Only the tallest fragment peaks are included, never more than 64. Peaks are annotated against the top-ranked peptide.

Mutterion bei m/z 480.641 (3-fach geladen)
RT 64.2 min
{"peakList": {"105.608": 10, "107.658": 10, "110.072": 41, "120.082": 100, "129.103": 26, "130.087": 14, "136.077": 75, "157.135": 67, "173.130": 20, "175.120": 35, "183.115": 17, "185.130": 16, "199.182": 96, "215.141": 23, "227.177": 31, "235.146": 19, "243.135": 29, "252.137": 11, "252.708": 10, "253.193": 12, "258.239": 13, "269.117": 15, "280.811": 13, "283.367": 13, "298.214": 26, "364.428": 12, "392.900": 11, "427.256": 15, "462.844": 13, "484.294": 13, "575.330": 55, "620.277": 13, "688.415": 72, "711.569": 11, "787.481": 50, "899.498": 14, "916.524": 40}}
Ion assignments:
y1: 175.120
a2: 199.182
b2: 227.177
b3: 298.214
ALLE internal: 427.256
y4: 575.330
y5: 688.415
y6: 787.481
y7-NH3: 899.498
y7: 916.524
Best hit: LIALLEVLSQK(+57.02)R [70%]; alternatively anything else [30%]
Neutral mass: 1438.901 Da

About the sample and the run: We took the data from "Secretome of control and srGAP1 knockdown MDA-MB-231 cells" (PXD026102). The sample was sourced from Homo sapiens. Experimental condition: strain: MDA-MB-231; material: conditioned medium (secretome); health: breast cancer; time: 48 h conditioning. Proteins were subjected to digestion with trypsin. Run on Q Exactive HF.